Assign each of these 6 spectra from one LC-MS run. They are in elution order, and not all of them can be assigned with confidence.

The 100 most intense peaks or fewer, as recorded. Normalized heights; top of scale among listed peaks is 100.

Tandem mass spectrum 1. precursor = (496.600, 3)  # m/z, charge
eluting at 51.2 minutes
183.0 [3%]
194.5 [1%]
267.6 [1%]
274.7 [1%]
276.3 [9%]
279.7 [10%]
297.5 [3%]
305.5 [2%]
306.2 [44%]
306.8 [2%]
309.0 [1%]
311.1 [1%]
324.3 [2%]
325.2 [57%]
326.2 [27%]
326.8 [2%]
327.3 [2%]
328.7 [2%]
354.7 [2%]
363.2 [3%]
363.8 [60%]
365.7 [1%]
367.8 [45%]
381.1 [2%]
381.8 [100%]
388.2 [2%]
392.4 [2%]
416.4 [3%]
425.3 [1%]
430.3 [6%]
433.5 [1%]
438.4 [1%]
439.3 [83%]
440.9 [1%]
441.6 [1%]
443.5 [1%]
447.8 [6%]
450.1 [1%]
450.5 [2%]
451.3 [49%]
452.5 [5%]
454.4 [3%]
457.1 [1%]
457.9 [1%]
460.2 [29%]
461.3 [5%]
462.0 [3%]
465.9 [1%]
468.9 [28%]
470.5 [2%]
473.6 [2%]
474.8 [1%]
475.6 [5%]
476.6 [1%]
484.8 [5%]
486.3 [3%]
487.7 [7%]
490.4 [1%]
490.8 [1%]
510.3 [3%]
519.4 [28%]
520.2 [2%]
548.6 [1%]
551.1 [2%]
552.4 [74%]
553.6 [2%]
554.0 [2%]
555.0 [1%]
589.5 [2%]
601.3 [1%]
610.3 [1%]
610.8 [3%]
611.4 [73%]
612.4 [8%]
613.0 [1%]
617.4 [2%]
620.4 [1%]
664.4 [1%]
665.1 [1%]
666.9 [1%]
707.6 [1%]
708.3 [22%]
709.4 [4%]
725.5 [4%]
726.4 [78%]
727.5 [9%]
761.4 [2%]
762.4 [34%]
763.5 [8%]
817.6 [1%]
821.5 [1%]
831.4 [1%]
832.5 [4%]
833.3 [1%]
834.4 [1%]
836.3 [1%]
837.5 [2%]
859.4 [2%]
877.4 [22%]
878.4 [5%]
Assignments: [(451.3, "y1 +K[+304.2071]"), (611.4, "y2 +C[+57.0215]"), (306.2, "y2++"), (726.4, "y3 +D"), (363.8, "y3++"), (468.9, "y5++ +PL"), (552.4, "b2 +[+304.2071]-SC[+57.0215]"), (325.2, "b3++ +P"), (762.4, "b4 +L"), (381.8, "b4++"), (877.4, "b5 +D"), (439.3, "b5++"), (519.4, "b6++ +C[+57.0215]"), (708.3, "y3-H2O"), (430.3, "b5-H2O++"), (510.3, "b6-H2O++"), (460.2, "y5-NH3++ or y5-H2O++"), (452.5, "y1 iso1"), (612.4, "y2 iso1"), (727.5, "y3 iso1"), (763.5, "b4 iso1"), (878.4, "b5 iso1")]
Candidate: [+304.2071]-SC[+57.0215]PLDC[+57.0215]K[+304.2071]
Confidence in the match: 95%
Modified residues: a TMTpro tag on the N-terminus, carbamidomethylation on C2, carbamidomethylation on C6 and a TMTpro tag on K7; Monoisotopic mass: 1486.7769 Da; Explained intensity: 79%

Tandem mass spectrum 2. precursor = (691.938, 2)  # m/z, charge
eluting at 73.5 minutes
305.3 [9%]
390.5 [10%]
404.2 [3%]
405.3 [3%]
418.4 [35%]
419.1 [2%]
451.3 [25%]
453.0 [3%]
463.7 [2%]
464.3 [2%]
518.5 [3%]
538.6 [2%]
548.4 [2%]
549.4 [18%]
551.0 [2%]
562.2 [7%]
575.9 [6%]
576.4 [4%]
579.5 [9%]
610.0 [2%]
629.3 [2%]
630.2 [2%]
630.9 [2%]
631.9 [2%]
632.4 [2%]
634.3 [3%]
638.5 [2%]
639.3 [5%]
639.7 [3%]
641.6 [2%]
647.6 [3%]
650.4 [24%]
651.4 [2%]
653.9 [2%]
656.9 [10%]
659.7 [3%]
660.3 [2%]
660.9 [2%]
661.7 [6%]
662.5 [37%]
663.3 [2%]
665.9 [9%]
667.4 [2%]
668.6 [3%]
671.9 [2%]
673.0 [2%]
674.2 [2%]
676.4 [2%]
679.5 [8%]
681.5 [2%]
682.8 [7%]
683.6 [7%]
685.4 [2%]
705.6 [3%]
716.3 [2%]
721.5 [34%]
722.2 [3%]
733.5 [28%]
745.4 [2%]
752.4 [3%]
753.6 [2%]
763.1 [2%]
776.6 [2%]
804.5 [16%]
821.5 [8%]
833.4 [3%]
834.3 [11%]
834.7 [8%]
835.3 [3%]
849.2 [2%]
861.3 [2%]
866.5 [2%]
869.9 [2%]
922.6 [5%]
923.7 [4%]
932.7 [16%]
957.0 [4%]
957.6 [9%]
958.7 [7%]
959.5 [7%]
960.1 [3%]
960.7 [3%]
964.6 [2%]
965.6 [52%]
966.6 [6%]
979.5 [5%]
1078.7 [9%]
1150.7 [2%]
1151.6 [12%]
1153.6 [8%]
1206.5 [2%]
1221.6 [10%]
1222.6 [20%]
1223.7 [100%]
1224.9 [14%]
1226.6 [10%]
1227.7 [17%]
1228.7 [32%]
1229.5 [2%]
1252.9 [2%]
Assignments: [(451.3, "y1 +K[+304.2071]"), (579.5, "y2 +Q"), (650.4, "y3 +A"), (721.5, "y4 +A"), (834.7, "y5 +I"), (965.6, "y6 +M"), (418.4, "b1 +[+304.2071]-I"), (549.4, "b2 +M"), (662.5, "b3 +I"), (733.5, "b4 +A"), (804.5, "b5 +A"), (932.7, "b6 +Q"), (651.4, "y3 iso1"), (663.3, "b3 iso1"), (966.6, "y6 iso1")]
Candidate: [+304.2071]-IMIAAQK[+304.2071]
Confidence in the match: 99%
Modified residues: a TMTpro tag on the N-terminus and a TMTpro tag on K7; Monoisotopic mass: 1381.8612 Da; Explained intensity: 38%

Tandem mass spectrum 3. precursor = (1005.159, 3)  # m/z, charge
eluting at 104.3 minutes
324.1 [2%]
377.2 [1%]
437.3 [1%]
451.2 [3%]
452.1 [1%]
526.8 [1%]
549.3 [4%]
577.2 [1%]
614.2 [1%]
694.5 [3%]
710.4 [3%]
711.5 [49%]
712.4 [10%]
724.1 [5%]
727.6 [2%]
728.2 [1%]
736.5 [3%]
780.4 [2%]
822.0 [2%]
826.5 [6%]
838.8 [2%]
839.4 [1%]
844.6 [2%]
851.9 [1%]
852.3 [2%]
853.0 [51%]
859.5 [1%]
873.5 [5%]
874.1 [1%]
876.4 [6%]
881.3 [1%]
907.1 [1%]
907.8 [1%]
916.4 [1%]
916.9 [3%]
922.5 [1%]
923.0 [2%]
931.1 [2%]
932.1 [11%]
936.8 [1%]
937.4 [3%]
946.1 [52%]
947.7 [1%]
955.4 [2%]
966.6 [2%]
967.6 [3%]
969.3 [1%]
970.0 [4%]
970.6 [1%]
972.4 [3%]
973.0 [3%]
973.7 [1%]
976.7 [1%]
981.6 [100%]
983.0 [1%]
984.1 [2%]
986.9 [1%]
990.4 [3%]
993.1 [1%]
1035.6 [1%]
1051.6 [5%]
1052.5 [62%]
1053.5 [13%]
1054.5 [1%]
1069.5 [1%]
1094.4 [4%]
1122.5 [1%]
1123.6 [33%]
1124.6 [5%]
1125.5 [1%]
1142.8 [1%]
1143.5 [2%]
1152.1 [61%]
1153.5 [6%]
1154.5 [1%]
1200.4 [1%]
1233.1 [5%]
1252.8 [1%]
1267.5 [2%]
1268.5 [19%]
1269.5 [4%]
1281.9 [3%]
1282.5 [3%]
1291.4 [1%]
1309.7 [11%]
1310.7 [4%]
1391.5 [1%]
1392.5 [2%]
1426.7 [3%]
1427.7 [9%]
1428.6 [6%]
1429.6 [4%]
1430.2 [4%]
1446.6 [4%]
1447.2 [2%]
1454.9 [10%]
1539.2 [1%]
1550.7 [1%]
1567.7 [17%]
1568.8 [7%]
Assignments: [(451.2, "y1 +K[+304.2071]"), (711.5, "y3 +PY"), (826.5, "y4 +D"), (1052.5, "y6 +PE"), (1123.6, "y7 +A"), (1309.7, "y8 +W"), (1446.6, "y9 +H"), (724.1, "y9++"), (873.5, "y11++ +WI"), (1233.1, "y17++"), (549.3, "b2 +[+304.2071]-EN[+0.9840]"), (876.4, "b5 +NNV"), (990.4, "b6 +N"), (1153.5, "b7 +Y"), (1268.5, "b8 +D"), (1567.7, "b10 +WI"), (853.0, "b11++ +H"), (946.1, "b12++ +W"), (981.6, "b13++ +A"), (1094.4, "b15++ +PE"), (1152.1, "b16++ +D"), (694.5, "y3-NH3"), (452.1, "y1 iso1"), (712.4, "y3 iso1"), (1053.5, "y6 iso1"), (1124.6, "y7 iso1"), (1154.5, "b7 iso1"), (1269.5, "b8 iso1"), (1310.7, "y8 iso1"), (1568.8, "b10 iso1")]
Candidate: [+304.2071]-EN[+0.9840]NNVNYDWIHWAPEDPYK[+304.2071]
Confidence in the match: 90%
Modified residues: a TMTpro tag on the N-terminus, deamidation on N2 and a TMTpro tag on K19; Monoisotopic mass: 3012.4539 Da; Explained intensity: 79%

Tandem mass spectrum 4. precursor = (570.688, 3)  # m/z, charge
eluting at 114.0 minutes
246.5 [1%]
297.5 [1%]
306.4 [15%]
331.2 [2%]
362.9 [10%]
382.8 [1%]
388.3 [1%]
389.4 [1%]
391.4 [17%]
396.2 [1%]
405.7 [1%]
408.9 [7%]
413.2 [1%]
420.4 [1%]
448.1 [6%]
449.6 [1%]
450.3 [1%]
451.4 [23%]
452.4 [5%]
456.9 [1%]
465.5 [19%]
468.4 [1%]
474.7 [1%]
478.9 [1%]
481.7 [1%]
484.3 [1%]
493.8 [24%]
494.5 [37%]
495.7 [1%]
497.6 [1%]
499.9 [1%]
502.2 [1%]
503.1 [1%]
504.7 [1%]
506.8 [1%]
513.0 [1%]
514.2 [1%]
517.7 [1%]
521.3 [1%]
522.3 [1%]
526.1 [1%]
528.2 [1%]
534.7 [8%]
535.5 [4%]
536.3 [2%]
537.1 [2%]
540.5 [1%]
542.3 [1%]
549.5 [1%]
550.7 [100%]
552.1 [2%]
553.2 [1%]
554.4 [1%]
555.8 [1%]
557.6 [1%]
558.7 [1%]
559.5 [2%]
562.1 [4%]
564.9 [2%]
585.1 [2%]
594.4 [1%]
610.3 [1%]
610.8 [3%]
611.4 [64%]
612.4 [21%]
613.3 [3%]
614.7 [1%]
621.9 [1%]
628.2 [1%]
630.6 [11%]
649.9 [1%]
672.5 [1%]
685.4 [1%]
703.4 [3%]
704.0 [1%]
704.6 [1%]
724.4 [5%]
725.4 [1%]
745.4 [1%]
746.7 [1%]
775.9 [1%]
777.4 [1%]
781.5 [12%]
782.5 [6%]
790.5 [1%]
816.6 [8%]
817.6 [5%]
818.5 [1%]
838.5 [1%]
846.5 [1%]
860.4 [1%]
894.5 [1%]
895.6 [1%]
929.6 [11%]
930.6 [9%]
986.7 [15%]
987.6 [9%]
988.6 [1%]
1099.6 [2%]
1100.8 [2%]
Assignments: [(451.4, "y1 +K[+304.2071]"), (611.4, "y2 +C[+57.0215]"), (306.4, "y2++"), (724.4, "y3 +I"), (362.9, "y3++"), (781.5, "y4 +G"), (391.4, "y4++"), (448.1, "y5++ +I"), (562.1, "y7++ +DI"), (703.4, "b4"), (816.6, "b5 +I"), (408.9, "b5++"), (929.6, "b6 +I"), (465.5, "b6++"), (986.7, "b7 +G"), (493.8, "b7++"), (1099.6, "b8 +I"), (550.7, "b8++"), (630.6, "b9++ +C[+57.0215]"), (452.4, "y1 iso1"), (612.4, "y2 iso1"), (725.4, "y3 iso1"), (782.5, "y4 iso1"), (817.6, "b5 iso1"), (987.6, "b7 iso1")]
Candidate: [+304.2071]-ALVDIIGIC[+57.0215]K[+304.2071]
Confidence in the match: 99%
Modified residues: a TMTpro tag on the N-terminus, carbamidomethylation on C9 and a TMTpro tag on K10; Monoisotopic mass: 1709.0407 Da; Explained intensity: 76%

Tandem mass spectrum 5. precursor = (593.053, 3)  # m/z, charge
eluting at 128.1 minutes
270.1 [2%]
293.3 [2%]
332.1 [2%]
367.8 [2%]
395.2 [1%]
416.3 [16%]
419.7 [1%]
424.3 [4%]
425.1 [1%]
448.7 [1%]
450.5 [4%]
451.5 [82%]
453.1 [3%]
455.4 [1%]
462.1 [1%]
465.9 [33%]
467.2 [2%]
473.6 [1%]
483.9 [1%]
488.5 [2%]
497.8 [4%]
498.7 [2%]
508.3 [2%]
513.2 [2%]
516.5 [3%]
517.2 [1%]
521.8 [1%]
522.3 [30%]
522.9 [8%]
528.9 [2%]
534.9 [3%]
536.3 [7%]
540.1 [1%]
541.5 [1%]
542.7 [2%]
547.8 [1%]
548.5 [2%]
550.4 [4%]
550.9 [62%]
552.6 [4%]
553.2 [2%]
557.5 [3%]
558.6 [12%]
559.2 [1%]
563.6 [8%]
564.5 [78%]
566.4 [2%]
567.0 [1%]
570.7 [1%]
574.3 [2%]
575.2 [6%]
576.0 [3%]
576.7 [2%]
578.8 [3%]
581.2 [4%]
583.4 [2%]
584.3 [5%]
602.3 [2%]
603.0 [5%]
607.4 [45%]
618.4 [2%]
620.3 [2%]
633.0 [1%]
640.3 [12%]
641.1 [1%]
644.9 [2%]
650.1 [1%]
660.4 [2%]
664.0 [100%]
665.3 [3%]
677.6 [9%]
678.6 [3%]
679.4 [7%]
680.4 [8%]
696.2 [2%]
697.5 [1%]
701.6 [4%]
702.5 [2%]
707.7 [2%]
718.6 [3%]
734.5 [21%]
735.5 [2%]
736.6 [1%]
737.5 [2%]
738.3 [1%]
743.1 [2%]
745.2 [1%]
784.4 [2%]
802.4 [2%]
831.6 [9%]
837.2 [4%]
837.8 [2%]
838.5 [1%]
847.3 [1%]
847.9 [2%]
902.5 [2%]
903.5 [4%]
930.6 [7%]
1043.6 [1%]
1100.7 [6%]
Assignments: [(451.5, "y1 +K[+304.2071]"), (564.5, "y2 +I"), (677.6, "y3 +I"), (734.5, "y4 +G"), (424.3, "y5++ +I"), (718.6, "b4"), (831.6, "b5 +I"), (416.3, "b5++"), (930.6, "b6 +V"), (465.9, "b6++"), (522.3, "b7++ +I"), (1100.7, "b8 +G"), (550.9, "b8++"), (607.4, "b9++ +I"), (664.0, "b10++ +I"), (678.6, "y3 iso1"), (735.5, "y4 iso1")]
Candidate: [+304.2071]-GLQDIVIGIIK[+304.2071]
Confidence in the match: 99%
Modified residues: a TMTpro tag on the N-terminus and a TMTpro tag on K11; Monoisotopic mass: 1776.1370 Da; Explained intensity: 69%

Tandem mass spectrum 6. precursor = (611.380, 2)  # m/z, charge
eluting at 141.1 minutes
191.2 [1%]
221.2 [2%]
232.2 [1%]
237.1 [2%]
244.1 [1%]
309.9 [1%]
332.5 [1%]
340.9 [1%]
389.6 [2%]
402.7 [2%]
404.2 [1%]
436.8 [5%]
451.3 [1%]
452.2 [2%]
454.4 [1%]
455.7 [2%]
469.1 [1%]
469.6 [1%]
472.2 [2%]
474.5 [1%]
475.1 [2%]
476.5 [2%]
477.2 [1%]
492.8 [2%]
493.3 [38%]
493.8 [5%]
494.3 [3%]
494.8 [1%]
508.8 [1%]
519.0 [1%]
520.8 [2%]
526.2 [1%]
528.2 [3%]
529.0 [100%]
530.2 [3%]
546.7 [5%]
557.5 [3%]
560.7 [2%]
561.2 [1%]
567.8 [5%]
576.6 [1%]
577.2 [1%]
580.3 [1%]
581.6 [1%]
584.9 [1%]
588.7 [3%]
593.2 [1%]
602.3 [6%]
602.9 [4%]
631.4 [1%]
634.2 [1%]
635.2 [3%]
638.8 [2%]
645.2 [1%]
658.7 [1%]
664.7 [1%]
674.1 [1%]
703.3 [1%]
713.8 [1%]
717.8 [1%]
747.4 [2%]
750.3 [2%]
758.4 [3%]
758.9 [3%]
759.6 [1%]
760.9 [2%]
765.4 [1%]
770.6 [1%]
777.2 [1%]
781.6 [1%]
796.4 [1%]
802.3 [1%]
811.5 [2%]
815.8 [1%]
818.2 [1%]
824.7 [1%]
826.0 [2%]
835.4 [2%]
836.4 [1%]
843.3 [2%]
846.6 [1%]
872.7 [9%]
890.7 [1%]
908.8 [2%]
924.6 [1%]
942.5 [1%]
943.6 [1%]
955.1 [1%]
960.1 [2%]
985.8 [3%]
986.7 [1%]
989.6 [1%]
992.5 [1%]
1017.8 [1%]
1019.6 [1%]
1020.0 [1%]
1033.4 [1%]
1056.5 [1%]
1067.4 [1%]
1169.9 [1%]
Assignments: [(237.1, "y2 +AF"), (747.4, "y8"), (758.4, "b5"), (872.7, "b7 +GG"), (985.8, "b8 +L"), (986.7, "b8 iso1")]
Candidate: [+304.2071]-VALGLGGLAF
Confidence in the match: 65%

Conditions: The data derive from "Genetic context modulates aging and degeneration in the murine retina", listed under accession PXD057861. The sample derives from Mus musculus. Proteolysis: trypsin. Acquisition details: instrument Orbitrap Eclipse, fragmentation CID. Fragment tolerance: 0.5 m/z.